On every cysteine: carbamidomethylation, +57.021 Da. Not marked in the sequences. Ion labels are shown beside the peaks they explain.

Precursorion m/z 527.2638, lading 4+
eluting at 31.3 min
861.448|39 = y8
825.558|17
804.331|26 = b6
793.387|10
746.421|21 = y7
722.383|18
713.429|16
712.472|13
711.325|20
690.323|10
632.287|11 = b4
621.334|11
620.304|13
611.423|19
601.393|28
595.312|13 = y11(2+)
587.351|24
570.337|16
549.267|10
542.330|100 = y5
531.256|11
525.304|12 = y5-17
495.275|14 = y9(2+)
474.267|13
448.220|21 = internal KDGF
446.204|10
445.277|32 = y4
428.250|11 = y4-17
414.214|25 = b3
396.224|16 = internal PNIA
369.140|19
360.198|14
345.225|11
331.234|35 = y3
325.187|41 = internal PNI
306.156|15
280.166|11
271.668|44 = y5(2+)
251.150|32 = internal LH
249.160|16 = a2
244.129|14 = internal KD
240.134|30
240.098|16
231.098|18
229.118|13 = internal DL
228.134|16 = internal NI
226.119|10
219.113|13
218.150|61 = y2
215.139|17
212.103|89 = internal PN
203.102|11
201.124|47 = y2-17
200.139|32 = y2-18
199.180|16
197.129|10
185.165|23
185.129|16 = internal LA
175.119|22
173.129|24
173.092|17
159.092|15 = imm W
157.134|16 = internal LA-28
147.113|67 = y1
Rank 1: YLHW(diox)GDLAEKDGFPNIAK 80%; else something unlisted 20%
Measured neutral mass: 2105.026 Da

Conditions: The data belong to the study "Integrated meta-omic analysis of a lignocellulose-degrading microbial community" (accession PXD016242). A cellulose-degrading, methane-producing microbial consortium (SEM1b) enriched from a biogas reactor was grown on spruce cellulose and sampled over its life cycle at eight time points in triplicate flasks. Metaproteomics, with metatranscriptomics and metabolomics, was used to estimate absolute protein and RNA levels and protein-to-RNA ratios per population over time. The sample: organism: SEM1b microbial consortium (Ruminiclostridium thermocellum, Coprothermobacter proteolyticus, Methanothermobacter thermautotrophicus and others); material: cells from culture; medium: spruce cellulose medium; time: 13 h. Protease for the digest: trypsin. Setup: Q Exactive, HCD.